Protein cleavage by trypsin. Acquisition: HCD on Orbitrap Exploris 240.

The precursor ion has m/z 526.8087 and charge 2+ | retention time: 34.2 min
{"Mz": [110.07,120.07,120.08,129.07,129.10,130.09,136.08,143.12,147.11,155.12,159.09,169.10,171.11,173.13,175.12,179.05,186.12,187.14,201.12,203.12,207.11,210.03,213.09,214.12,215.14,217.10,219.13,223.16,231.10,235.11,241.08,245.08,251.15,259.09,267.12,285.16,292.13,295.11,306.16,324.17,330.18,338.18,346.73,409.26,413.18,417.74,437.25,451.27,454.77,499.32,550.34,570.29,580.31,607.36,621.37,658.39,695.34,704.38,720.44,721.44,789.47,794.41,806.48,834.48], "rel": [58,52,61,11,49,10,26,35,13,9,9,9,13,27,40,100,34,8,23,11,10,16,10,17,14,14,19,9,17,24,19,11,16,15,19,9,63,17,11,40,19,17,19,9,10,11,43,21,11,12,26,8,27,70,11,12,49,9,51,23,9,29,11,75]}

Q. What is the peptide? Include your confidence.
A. VSHLLGINVT [confident, 99%]

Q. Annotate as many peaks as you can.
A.
* 120.07 = y1
* 219.13 = y2
* 324.17 = b3
* 437.25 = b4
* 550.34 = b5
* 607.36 = b6
* 720.44 = b7
* 834.48 = b8
* 417.74 = b8^2+
* 201.12 = y2-H2O
* 169.10 = b2-H2O
* 306.16 = b3-H2O
* 409.26 = a4
* 806.48 = a8
* 285.16 = internal GIN
* 338.18 = internal SHL
* 110.07 = imm. H

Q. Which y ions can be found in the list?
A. y1 and y2.

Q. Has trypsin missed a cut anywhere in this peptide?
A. No missed cleavages.

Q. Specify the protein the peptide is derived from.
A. Myosin-9 (MYH9, P35579), residues 374 to 383.